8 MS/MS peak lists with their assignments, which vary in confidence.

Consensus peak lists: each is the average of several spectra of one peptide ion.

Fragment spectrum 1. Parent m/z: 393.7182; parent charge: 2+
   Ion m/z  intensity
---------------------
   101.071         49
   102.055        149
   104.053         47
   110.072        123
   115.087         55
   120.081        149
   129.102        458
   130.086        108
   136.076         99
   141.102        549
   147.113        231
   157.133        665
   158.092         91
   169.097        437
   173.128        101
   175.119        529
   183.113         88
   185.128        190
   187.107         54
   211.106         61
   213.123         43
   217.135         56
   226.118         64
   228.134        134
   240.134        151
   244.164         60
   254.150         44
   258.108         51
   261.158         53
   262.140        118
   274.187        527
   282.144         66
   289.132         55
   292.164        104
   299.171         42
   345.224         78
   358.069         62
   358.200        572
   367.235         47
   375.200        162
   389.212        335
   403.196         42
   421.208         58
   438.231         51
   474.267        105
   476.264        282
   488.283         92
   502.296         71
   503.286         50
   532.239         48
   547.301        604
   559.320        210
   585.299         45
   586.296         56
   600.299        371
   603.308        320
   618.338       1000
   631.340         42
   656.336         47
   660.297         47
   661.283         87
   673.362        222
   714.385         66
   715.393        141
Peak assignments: 104.053 immonium M; 141.102 a2; 158.092 y1-NH3; 169.097 b2; 175.119 y1; 240.134 b3; 289.132 y2-NH3; 358.200 y7²⁺; 476.264 y4; 547.301 y5; 618.338 y6; 715.393 y7
Putative IDs:
* APAAGIMR [99%]

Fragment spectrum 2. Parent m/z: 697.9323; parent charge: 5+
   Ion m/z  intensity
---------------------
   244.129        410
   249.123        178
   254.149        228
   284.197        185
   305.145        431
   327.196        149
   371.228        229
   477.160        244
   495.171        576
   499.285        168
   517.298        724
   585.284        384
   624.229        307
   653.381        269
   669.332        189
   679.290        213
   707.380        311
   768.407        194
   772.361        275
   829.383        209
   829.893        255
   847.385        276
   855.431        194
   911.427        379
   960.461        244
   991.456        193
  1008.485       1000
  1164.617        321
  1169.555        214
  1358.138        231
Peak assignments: 254.149 b3-H2O; 327.196 y5²⁺; 585.284 y10²⁺; 653.381 y5; 768.407 y6; 772.361 b7; 829.893 y14²⁺; 855.431 y7; 911.427 y15²⁺; 1169.555 y10
Putative IDs:
* ATVDKPC(+57.02)PVNMTNHVYFNLDGEQSDVRNHK [60%]

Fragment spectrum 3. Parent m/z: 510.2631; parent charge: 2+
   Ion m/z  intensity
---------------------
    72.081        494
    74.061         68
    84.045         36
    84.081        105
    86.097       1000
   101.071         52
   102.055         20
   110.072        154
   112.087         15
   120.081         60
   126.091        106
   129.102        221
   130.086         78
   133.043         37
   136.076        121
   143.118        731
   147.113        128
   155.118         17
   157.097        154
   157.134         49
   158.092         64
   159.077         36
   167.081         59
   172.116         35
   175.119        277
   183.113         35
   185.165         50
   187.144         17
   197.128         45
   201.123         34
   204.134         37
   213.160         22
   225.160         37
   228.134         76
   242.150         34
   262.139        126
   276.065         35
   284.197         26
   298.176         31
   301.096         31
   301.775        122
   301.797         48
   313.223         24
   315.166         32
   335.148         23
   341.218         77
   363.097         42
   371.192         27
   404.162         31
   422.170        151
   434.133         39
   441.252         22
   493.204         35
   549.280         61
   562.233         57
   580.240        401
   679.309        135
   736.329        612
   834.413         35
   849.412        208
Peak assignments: 72.081 immonium V; 84.081 immonium K-NH3; 86.097 immonium L/I; 129.102 y1-H2O; 130.086 y1-NH3; 133.043 immonium C(cam); 143.118 a2; 147.113 y1; 157.097 int. GV; 159.077 int. AS; 185.165 int. VI-CO; 213.160 int. VI; 228.134 int. GVA; 262.139 y2; 276.065 int. C(+57.02)D; 284.197 b3; 313.223 a4; 315.166 int. GVAS; 341.218 b4; 363.097 int. SC(+57.02)D; 404.162 y3-H2O; 422.170 y3; 434.133 int. ASC(+57.02)D; 562.233 y5-H2O; 580.240 y5; 679.309 y6; 736.329 y7; 849.412 y8
Putative IDs:
* AVIGVASC(+57.02)DK [98%]

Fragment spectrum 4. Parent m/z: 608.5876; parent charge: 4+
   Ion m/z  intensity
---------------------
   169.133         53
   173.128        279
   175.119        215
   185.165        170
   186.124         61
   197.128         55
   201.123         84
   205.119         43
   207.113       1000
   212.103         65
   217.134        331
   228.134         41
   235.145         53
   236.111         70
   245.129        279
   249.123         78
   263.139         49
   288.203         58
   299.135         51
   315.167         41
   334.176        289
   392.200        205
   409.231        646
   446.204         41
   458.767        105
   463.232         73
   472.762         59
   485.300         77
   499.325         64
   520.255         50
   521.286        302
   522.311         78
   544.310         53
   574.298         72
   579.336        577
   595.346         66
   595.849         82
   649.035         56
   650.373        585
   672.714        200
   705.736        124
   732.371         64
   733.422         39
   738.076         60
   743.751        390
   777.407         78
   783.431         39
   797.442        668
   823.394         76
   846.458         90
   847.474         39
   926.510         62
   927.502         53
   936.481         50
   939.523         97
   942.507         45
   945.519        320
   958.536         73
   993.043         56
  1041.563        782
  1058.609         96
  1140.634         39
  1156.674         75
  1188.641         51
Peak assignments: 169.133 int. VP-CO; 175.119 y1; 197.128 int. VP; 205.119 y3²⁺; 207.113 a2; 212.103 int. PN; 217.134 int. PF-CO; 235.145 int. YV-CO; 245.129 int. PF; 263.139 int. YV; 299.135 int. PNS; 334.176 b3; 392.200 y3-NH3; 409.231 y3; 446.204 int. PNSF; 463.232 int. PFFA; 472.762 y8²⁺; 520.255 int. PFFAG; 521.286 y9²⁺; 522.311 y4; 544.310 b5; 574.298 int. PNSFK; 579.336 y5; 650.373 y6; 797.442 y7; 993.043 y18²⁺; 1041.563 y9; 1140.634 y10
Putative IDs:
* AYVLPNSFKSALVPFFAGIPHR [99%]

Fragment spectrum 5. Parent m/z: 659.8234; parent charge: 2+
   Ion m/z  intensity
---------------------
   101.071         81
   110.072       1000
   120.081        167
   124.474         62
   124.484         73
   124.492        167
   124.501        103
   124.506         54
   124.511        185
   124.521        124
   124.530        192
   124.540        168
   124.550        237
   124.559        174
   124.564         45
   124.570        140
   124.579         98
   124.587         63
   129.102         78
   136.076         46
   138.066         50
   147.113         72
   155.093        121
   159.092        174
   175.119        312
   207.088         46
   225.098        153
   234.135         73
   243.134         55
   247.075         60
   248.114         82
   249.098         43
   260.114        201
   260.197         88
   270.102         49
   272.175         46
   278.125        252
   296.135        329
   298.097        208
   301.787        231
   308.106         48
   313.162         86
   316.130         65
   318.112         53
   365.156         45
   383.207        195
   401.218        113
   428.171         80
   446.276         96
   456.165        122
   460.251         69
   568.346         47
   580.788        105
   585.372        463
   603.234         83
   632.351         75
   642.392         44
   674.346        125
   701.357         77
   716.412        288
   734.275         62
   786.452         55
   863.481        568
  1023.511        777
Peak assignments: 110.072 immonium H; 120.081 immonium F; 175.119 y1; 207.088 int. SH-H2O; 225.098 int. SH; 270.102 int. HC(+57.02)-CO; 278.125 b3-H2O; 296.135 b3; 298.097 int. HC(+57.02); 308.106 int. C(+57.02)F; 428.171 a4; 456.165 b4; 568.346 y5-NH3; 580.788 y9²⁺; 585.372 y5; 603.234 b5; 716.412 y6; 734.275 b6; 863.481 y7; 1023.511 y8
Putative IDs:
* ASHC(+57.02)FMPTLVR [99%]

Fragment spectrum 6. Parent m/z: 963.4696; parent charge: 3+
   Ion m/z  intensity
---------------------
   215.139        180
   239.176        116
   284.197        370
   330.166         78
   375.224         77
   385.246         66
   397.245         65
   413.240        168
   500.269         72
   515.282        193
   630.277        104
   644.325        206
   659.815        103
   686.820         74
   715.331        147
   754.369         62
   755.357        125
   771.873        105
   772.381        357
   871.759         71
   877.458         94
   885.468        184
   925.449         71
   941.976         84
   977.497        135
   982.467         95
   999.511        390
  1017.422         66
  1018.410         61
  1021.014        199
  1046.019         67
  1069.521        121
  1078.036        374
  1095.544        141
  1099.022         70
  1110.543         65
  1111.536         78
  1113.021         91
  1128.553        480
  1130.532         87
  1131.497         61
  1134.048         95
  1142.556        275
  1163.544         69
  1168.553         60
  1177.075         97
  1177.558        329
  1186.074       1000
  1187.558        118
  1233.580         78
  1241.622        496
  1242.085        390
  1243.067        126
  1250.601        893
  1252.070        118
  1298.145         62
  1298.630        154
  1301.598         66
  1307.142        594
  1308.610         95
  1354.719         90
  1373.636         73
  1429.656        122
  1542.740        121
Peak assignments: 284.197 b3; 330.166 int. IES; 385.246 a4; 413.240 b4; 500.269 b5; 715.331 b13²⁺; 771.873 b14²⁺; 1021.014 y18-H2O²⁺; 1168.553 b11-H2O; 1186.074 y21-H2O²⁺; 1233.580 y11; 1301.598 b12; 1429.656 b13; 1542.740 b14
Putative IDs:
* AVIESENSAERDQLLENLQEGMEVKG [90%]

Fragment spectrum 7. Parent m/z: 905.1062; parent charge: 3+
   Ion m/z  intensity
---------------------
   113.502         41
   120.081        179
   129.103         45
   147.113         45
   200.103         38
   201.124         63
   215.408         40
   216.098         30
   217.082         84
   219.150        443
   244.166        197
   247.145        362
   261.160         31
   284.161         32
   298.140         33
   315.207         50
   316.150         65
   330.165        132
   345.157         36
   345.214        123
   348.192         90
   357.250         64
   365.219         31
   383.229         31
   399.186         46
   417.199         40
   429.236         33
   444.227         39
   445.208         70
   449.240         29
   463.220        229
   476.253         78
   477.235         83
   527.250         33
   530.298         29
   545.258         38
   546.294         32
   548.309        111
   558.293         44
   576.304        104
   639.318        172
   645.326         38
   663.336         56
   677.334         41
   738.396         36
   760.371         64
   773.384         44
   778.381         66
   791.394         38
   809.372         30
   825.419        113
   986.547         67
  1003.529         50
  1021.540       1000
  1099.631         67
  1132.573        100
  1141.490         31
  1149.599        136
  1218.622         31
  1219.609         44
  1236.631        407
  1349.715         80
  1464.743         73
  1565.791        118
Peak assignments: 129.103 y1-H2O; 147.113 y1; 200.103 b2; 357.250 y3; 809.372 b8; 986.547 y9; 1099.631 y10; 1141.490 b11
Putative IDs:
* AQAAHQMATC(+57.02)AMN(+0.98)NILAQMNGKPLK [50%]
* AQAAHQMATC(+57.02)AMNN(+0.98)ILAQMNGKPLK [40%]
Too few site-determining ions to place the modification firmly.

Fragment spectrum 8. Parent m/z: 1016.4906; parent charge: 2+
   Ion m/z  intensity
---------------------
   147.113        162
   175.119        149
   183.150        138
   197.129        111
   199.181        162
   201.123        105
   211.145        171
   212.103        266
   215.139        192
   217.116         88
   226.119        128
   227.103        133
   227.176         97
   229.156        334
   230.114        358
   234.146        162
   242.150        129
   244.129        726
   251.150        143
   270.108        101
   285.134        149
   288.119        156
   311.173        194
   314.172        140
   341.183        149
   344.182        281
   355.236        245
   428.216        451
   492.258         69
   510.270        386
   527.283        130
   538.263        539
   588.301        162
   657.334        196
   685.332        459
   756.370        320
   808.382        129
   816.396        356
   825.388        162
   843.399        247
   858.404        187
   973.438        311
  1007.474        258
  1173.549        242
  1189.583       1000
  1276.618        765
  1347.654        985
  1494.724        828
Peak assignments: 175.119 y1; 197.129 int. PV; 212.103 int. AAS-H2O; 230.114 int. AAS; 251.150 int. LH; 270.108 b3-H2O; 285.134 int. HF; 288.119 b3; 311.173 int. PVN; 510.270 a5; 538.263 b5; 657.334 a6; 685.332 b6; 756.370 b7; 808.382 y8; 816.396 y16²⁺; 825.388 b8-H2O; 843.399 b8; 1189.583 y12; 1276.618 y13; 1347.654 y14; 1494.724 y15
Putative IDs:
* ATDLHFASPVNAAAMMAASR [90%]

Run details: Organism: Escherichia coli. The fragmentation method was HCD.